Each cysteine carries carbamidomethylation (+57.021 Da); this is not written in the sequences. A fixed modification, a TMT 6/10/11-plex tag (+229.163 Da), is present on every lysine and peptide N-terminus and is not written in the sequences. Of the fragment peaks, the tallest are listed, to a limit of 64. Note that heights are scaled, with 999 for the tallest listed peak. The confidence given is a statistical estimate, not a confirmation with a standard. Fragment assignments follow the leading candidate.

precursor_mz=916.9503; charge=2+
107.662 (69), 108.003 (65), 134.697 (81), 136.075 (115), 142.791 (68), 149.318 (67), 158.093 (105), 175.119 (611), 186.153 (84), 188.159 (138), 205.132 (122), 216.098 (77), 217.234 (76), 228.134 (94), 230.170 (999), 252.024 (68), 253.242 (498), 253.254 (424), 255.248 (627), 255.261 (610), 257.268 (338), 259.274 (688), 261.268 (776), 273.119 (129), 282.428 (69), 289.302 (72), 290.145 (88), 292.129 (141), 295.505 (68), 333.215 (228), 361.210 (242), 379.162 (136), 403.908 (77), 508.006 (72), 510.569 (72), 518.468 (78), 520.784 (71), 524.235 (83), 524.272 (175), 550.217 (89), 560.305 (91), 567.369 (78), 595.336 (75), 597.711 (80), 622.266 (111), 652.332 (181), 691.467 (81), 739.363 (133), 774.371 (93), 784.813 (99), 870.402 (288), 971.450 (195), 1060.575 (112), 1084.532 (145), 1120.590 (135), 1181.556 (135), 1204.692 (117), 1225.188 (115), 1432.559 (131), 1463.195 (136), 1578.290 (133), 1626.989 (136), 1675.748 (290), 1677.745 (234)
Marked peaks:
ion	m/z
y1 +R	175.119
y2 +D	290.145
y10	1181.556
b1 +M	361.210
b2 +Y	524.272
b3 +Q	652.332
b4 +S	739.363
b5 +M	870.402
b6 +T	971.450
b7 +L	1084.532
y1-17	158.093
y2-17	273.119
a1	333.215
internal YQS	379.162
imm Y	136.075
whole tag	230.170
Candidate sequences:
#1 MYQSMTLLNTMDR, 99%
Mods: only the fixed ones | Molecular formula: C74[13C]4H130N19[15N]O24S3 | Calculated mass: 1831.8834 Da | Backbone bonds with an ion: 9 of 12 | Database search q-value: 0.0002 | Species: Mytilus galloprovincialis | Measured neutral mass: 1831.886 Da

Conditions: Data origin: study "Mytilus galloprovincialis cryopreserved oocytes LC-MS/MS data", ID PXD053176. Taxon: Mytilus galloprovincialis. Sample conditions: material: oocytes; multiplexed conditions: seawater control, DMSO 1.5 M, ethylene glycol 1.5 M, each cryoprotectant with flash freezing or monitored slow freezing; fraction: 6. The peptides come from proteins digested with trypsin. Note that the instrument was LTQ Orbitrap Elite.